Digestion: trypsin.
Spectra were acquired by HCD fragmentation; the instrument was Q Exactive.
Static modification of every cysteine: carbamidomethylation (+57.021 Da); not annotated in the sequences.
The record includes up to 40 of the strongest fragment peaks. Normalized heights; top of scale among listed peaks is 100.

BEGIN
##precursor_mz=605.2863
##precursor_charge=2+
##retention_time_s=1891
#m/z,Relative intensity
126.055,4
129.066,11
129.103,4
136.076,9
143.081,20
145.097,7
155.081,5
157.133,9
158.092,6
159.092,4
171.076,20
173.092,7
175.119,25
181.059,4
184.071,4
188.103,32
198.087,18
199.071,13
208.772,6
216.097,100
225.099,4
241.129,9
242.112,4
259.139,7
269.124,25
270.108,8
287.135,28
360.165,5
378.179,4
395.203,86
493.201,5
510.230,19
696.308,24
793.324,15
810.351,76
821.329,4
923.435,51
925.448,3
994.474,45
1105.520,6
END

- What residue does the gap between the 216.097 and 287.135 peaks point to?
  Measured gap 71.038 versus residue mass 71.037: a match to alanine (A).

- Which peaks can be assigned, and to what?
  {"y(1)": 175.119, "y(3)": 395.203, "y(4)": 510.230, "y(5)": 696.308, "y(6)": 810.351, "y(7)": 923.435, "y(8)": 994.474, "b(2)": 216.097, "b(3)": 287.135, "y(1)-NH3": 158.092, "y(3)-NH3": 378.179, "y(4)-NH3": 493.201, "y(6)-NH3": 793.324, "b(2)-H2O": 198.087, "b(2)-NH3": 199.071, "b(3)-H2O": 269.124, "b(3)-NH3": 270.108, "a(2)": 188.103, "a(3)": 259.139, "int(TA-CO)": 145.097, "int(TA-H2O)": 155.081, "int(TA)": 173.092, "imm Y": 136.076, "imm W": 159.092}

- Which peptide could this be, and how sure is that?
  NTAINWN[Deamidated]GYR [high]

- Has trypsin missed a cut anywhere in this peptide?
  The peptide contains none.